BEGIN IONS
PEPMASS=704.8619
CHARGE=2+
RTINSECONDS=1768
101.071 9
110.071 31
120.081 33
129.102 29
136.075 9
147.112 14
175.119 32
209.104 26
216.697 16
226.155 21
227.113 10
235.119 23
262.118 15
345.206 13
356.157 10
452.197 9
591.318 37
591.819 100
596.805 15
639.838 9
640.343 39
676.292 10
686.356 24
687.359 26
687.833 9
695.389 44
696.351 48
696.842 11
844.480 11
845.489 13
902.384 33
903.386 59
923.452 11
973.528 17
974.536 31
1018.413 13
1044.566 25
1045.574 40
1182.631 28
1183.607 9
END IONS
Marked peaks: 101.07 = imm(Q) | 136.08 = imm(Y) | 175.12 = y1 | 227.11 = b2-NH3 | 356.16 = b3-NH3 | 696.35 = parent-NH3 2+ | 923.45 = y7
Candidate peptides:
1. SRELYLQEQSR, 60%
2. another sequence or form, 40%
Measured neutral mass: 1407.709 Da

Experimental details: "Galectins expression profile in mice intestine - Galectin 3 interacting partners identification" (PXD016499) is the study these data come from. Sample: Mus musculus. Sample conditions: strain: C57BL/6; material: jejunum enterocytes. The protein sample was treated with trypsin for digestion. Which fragmentation method? HCD.